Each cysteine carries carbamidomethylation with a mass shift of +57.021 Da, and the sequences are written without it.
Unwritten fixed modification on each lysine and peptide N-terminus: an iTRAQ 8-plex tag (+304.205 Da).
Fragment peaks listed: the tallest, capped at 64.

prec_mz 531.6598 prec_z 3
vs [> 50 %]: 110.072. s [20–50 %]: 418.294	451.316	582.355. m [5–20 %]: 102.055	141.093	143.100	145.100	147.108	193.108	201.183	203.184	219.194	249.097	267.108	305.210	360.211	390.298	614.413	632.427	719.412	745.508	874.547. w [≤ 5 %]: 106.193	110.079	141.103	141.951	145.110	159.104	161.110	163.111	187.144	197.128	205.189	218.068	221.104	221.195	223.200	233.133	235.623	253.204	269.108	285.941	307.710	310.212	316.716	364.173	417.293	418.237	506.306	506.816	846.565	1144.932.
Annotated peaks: immonium E 102.055, immonium H 110.072, EH-H2O internal 249.097, EH internal 267.108, cleaved tag 305.210, y3++ 360.211, a1 390.298, b1 418.294, y1 451.316, b6++ 506.306, y2 582.355, b3-H2O 614.413, b3 632.427, y3 719.412, b4 745.508, b5 874.547
Candidate: IITLEHMK
Reliability: 99%
Monoisotopic mass: 1591.9581 Da
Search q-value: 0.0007
Order not shown by the fragments: I2-T3

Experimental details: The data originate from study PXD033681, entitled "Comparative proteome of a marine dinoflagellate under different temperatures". The origin of the sample is Prorocentrum donghaiense. Conditions of this sample: material: cells; medium: K medium in filtered seawater (30 psu); itraq mix: 19, 22, 25 and 28 °C, two biological replicates each. The proteins had been digested by trypsin. Mass spectrometer: Q Exactive. Fragmentation method: HCD.